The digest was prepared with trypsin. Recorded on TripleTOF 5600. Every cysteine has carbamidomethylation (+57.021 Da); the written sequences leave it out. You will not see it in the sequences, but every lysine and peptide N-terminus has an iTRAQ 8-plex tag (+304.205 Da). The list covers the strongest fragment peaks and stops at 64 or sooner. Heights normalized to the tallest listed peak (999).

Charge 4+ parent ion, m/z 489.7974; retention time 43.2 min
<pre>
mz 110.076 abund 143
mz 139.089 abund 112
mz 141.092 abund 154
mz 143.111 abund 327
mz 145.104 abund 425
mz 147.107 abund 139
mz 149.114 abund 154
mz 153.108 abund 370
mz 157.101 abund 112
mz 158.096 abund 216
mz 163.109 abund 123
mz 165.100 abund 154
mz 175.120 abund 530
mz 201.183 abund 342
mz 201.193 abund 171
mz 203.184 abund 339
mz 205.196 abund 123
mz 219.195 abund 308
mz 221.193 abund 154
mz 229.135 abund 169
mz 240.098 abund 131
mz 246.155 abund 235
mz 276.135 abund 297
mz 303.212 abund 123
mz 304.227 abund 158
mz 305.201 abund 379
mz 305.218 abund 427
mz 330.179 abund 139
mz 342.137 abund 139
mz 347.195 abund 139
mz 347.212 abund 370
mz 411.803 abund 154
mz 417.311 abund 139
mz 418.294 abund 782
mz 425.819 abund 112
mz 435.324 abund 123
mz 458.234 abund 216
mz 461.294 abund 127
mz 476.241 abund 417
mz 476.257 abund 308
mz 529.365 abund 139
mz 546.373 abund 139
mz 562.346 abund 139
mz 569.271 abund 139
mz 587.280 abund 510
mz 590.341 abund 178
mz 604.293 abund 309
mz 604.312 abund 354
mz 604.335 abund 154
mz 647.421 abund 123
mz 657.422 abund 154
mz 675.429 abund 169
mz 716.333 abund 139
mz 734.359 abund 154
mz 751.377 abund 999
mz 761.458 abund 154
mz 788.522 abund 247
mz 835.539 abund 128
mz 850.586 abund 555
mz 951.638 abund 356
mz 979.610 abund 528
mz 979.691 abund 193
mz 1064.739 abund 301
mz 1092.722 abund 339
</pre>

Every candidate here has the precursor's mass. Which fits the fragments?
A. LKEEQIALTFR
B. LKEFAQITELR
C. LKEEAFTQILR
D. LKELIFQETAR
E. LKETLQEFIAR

Result: D, LKELIFQETAR. The matched b and y ions number 4 for A, 3 for B, 3 for C, 8 for D and 4 for E.

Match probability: 99%
Interpreted peaks: 751.377 is y6 | 418.294 is b1 | 850.586 is b2 | 175.120 is y1 | 587.280 is y5-NH3 | 476.241 is y4 | 951.638 is a3 | 604.312 is y5 | 1092.722 is b4 | 246.155 is y2 | 458.234 is y4-H2O | 675.429 is int. KEL | 734.359 is y6-NH3 | 165.100 is y3-H2O++ | 657.422 is int. KEL-H2O | 330.179 is y3-NH3